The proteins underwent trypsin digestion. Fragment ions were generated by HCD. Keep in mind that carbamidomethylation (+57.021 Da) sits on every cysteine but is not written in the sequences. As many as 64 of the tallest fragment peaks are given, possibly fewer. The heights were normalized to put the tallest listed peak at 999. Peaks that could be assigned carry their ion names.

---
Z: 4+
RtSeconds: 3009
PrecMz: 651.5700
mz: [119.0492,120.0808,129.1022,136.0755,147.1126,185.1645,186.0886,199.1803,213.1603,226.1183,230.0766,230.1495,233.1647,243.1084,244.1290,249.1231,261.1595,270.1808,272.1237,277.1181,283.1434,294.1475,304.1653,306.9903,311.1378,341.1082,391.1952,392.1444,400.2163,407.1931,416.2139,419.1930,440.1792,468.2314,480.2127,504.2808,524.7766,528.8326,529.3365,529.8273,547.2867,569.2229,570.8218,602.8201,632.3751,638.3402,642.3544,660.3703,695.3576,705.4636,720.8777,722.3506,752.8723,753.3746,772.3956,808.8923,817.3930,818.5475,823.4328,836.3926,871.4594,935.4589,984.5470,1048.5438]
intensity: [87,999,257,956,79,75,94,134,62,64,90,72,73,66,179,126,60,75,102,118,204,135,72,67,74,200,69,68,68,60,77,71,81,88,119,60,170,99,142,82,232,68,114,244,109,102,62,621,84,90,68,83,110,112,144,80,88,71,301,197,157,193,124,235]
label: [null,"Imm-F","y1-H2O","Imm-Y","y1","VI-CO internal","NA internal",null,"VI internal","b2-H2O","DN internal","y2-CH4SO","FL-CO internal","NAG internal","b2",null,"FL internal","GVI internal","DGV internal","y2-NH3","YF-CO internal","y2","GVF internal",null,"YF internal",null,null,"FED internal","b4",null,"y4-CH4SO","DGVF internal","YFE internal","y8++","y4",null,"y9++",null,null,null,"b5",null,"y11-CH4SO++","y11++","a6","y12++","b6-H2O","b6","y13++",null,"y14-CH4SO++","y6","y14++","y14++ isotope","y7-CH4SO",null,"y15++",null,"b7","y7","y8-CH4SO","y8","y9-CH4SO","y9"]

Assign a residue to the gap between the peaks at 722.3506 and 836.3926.
Observed difference: 114.0420. Matching residue: asparagine (N). Residue mass: 114.0429.

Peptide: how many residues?
23 residues in total.

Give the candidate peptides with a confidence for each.
KDGVFLYFEDNAGVIVNNKGEM(ox)K - 90%

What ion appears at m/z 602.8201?
The signal at m/z 602.8201 corresponds to y11++, namely the last 11 residues (GVIVNNKGEMK), charge 2+.

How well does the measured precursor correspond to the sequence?
A theoretical m/z of 651.5757 puts the error at -8.8 ppm.

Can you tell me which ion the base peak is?
m/z 120.0808 is labelled Imm-F, which refers to the immonium ion of phenylalanine.

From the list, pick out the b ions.
b2, b4, b5, b6 and b7.